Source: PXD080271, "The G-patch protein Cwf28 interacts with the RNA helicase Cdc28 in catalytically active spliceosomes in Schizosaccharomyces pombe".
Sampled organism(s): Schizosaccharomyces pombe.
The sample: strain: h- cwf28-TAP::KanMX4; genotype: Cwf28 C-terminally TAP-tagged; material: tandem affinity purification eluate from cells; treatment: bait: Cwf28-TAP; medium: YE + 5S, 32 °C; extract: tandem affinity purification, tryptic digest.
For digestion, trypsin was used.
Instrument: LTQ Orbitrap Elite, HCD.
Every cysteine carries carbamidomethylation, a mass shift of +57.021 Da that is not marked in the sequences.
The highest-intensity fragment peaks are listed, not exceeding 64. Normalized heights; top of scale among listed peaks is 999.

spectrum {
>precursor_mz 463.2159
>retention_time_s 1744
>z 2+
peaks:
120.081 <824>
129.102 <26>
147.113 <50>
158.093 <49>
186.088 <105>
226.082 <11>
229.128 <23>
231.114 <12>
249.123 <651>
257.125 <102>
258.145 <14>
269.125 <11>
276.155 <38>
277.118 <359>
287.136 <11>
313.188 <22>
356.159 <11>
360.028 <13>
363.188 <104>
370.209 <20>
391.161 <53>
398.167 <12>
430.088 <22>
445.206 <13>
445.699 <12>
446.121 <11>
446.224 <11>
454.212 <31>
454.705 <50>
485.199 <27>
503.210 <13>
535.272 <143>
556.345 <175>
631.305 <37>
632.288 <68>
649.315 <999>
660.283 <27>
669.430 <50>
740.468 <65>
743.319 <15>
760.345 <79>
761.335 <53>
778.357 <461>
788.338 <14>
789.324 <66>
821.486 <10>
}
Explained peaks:
mz,ion
120.081,imm F
129.102,y1-H2O
147.113,y1
158.093,internal NA-CO
186.088,internal NA
249.123,a2
258.145,y2-H2O
269.125,internal NAT-H2O
276.155,y2
277.118,b2
287.136,internal NAT
363.188,y3
391.161,b3
446.224,y4-H2O
454.212,precursor-H2O++
454.705,precursor-NH3++
535.272,y5
631.305,y6-H2O
632.288,y6-NH3
649.315,y6
760.345,y7-H2O
761.335,y7-NH3
778.357,y7
Top hit: FENATSEK
Confidence: 0.99
Alternative assignments: none in contention
PTMs: none | Elemental formula: C39H60N10O16 | Explained intensity: 85% | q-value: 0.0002 | Protein: Pre-mRNA-splicing factor ATP-dependent RNA helicase-like protein cdc28 (cdc28, Q10752) | Position in protein: 502-509 | Taxon: Schizosaccharomyces pombe | Residues the ladder does not order: A4-T5